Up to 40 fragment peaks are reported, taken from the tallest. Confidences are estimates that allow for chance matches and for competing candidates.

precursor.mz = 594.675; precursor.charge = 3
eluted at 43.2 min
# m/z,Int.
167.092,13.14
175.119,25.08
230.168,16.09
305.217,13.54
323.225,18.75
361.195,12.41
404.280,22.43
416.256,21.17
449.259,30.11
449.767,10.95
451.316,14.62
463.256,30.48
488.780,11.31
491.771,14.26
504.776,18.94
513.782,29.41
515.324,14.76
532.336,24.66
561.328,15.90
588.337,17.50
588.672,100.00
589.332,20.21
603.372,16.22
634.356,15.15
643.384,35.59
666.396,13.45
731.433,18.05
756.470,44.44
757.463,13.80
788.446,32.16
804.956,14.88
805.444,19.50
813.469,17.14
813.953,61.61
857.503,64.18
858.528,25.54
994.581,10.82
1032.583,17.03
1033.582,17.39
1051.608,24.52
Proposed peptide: [+304.2071]-VQAQGHTLQVAGLR
Probability correct: 0.99
Could also be: nothing close
Backbone bonds with an ion: 11 of 13
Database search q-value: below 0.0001
Organism: Homo sapiens
Observed mass: 1781.003 Da
Stretches of unproven order: A11-L13
Assignments: y1 (175.12), b1 (404.28), y4 (416.26), b6(2+) (463.26), y9-H2O(2+) (488.78), b7-H2O(2+) (504.78), b7(2+) (513.78), y5 (515.32), b2 (532.34), b8-H2O(2+) (561.33), prec-H2O(3+) (588.67), b3 (603.37), b9(2+) (634.36), y6 (643.38), b4 (731.43), y7 (756.47), b5 (788.45), y8 (857.50), y9 (994.58), y10-H2O (1033.58), y10 (1051.61)

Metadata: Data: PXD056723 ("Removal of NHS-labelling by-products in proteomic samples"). Organisms in this study: Homo sapiens and Bos taurus. Experimental condition: strain: Expi293; material: cell line tryptic peptides; treatment: Tris quench. Cleavage enzyme: trypsin. Instrument: Orbitrap Ascend; fragmentation: HCD.